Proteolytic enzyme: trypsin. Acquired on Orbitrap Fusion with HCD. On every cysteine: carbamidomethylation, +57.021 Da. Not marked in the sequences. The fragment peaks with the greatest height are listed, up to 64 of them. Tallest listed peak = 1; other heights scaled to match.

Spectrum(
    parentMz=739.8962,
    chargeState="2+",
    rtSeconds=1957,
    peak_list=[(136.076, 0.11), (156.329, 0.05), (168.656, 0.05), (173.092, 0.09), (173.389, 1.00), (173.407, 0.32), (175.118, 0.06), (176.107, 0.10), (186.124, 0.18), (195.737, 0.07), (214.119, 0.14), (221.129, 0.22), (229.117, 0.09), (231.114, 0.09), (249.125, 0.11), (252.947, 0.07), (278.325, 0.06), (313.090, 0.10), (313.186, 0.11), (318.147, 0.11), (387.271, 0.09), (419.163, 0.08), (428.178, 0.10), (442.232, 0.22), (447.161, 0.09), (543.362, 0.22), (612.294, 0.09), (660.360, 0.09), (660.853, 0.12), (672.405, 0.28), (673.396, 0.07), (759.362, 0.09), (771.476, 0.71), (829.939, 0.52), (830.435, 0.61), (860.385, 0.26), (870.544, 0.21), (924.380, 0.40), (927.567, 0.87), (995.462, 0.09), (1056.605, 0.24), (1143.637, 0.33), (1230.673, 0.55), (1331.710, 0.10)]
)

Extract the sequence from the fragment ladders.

Precursor m/z 739.8962, charge 2+, neutral mass 1477.778 Da.

Beginning at water plus a proton (19.018), read the y ions from the C-terminus:
y1 175.118: +156.100 = R
y3 387.271: +212.153 = a gap that could be L/I + V
y(n) 543.362: +156.091 = a gap that could be R, or G + V
y(n) 672.405: +129.043 = E
y(n) 771.476: +99.071 = V
y(n) 870.544: +99.068 = V
y(n) 927.567: +57.023 = G
y(n) 1056.605: +129.038 = E
y(n) 1143.637: +87.032 = S
y(n) 1230.673: +87.036 = S
y(n) 1331.710: +101.037 = T
MH+ exceeds the last y ion by 147.08, corresponding to F

Together the steps give FTSSEGVVE{156.091}{212.153}R, with each open stretch written as its mass.

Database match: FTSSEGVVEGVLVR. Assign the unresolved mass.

- GV: calculated 156.090, observed 156.091
- LV: calculated 212.152, observed 212.153
Peptide mass: 1477.778 Da (calculated).

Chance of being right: 0.99
Ion assignments: y9 (927.567), y7 (771.476), y12 (1230.673), y11 (1143.637), y6 (672.405), y10 (1056.605), y5 (543.362), a2 (221.129), y8 (870.544), b3-H2O (318.147), b2 (249.125), y13 (1331.710), y3 (387.271), internal-VE (229.117), b2-H2O (231.114), y1 (175.118)